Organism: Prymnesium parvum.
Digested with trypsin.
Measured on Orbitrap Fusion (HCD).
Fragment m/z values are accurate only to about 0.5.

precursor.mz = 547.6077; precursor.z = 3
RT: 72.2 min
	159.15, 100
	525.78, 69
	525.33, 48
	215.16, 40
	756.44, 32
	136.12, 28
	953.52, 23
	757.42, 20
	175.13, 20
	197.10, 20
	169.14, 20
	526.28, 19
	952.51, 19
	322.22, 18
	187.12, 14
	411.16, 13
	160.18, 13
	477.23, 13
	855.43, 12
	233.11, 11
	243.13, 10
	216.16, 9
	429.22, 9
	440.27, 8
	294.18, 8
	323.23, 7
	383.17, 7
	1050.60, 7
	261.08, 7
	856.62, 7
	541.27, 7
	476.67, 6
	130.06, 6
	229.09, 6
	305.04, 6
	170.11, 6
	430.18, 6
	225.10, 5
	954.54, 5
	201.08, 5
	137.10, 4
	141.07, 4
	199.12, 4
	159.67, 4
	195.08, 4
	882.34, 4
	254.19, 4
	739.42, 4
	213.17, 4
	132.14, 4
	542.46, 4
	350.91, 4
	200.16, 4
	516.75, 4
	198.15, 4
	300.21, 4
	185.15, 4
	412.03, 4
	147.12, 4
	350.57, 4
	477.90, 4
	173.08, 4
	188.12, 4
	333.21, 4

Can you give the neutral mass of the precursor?
By the relation M = (m/z − 1.00728) × 3, M is 1639.801 Da.

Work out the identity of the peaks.
175.13 = y1; 383.17 = y3; 440.27 = y4; 541.27 = y5; 855.43 = y9; 952.51 = y10; 477.23 = y10^2; 525.33 = y11^2; 243.13 = b2; 429.22 = b3; 294.18 = y2-H2O; 225.10 = b2-H2O; 411.16 = b3-H2O; 215.16 = a2; 756.44 = y14^2 or y8; 136.12 = imm(Y); 159.15 = imm(W); 412.03 = b3-H2O M+1; 856.62 = y9 M+1

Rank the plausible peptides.
ELWYPPVGGTTGAHR - near certain, 99%